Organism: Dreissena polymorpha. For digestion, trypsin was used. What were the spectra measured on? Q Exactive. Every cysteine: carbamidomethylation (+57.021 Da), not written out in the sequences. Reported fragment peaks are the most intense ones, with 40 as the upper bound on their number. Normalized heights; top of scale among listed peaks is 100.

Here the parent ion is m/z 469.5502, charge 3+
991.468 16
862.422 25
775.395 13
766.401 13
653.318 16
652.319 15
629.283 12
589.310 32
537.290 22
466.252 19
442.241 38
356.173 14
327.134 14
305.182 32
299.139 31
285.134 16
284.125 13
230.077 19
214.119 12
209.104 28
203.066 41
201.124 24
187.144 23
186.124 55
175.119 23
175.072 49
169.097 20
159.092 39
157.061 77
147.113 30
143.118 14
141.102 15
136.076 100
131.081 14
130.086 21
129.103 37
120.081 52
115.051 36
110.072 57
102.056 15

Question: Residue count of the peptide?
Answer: 12 residues long.

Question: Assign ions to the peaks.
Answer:
147.113,y1 +K
305.182,y3 +AS
442.241,y4 +H
589.310,y5 +F
775.395,y6 +W
862.422,y7 +S
991.468,y8 +E
203.066,b2 +SD
129.103,y1-18
130.086,y1-17
175.072,a2
356.173,int(FHA)
102.056,E immonium
110.072,H immonium
120.081,F immonium
159.092,W immonium

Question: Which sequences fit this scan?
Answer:
1) SDNVESWFHASK 99%

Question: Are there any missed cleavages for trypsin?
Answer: No missed cleavages.

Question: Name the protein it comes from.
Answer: Dolichyl-diphosphooligosaccharide--protein glycosyltransferase subunit 2 (DPMN_069810, A0A9D3YZQ2), residues 80 to 91.

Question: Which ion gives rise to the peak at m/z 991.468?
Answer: The peak at m/z 991.468 belongs to y8, i.e. the last 8 residues (ESWFHASK), charge 1+.

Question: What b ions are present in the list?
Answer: b2.